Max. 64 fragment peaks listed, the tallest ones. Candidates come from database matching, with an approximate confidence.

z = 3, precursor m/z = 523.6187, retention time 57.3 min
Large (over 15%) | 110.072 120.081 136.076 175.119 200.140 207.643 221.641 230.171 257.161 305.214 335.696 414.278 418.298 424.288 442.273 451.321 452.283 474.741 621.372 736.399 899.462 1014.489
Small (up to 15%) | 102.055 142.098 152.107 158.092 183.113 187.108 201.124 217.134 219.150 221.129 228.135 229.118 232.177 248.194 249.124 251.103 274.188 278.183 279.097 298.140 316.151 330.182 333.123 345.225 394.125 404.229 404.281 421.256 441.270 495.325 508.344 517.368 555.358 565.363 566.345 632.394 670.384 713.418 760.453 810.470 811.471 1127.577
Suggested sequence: (tmtpro)-HLDYDVTFVR
Reliability: 0.99
Mods: a TMTpro tag on the N-terminus
Matched intensity: 64%
Cleavages seen: 8 of 9
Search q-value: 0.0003
Species: Arabidopsis thaliana
Ion assignments: {"imm(H)": 110.072, "imm(F)": 120.081, "imm(Y)": 136.076, "y_1-NH3": 158.092, "y_1": 175.119, "internal VT-H2O": 183.113, "internal VT": 201.124, "internal TF-CO": 221.129, "b_1++": 221.641, "internal LD": 229.118, "internal TF": 249.124, "internal DY-CO": 251.103, "y_2-NH3": 257.161, "y_2": 274.188, "b_2++": 278.183, "internal DY": 279.097, "internal DVT-H2O": 298.140, "whole tag": 305.214, "internal DVT": 316.151, "b_3++": 335.696, "internal DYD": 394.125, "y_3-NH3": 404.229, "a_1": 414.278, "y_3": 421.256, "b_1": 442.273, "b_5++": 474.741, "b_2": 555.358, "y_5": 621.372, "b_3": 670.384, "y_6": 736.399, "y_7": 899.462, "y_8": 1014.489, "y_9": 1127.577}

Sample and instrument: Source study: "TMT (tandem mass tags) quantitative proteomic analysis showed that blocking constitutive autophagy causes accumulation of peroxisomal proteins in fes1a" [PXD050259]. The sample was prepared from Arabidopsis thaliana. Experimental condition: material: seedlings; medium: MS solid medium. The proteins underwent trypsin digestion. MS/MS on Q Exactive HF, fragmentation by HCD.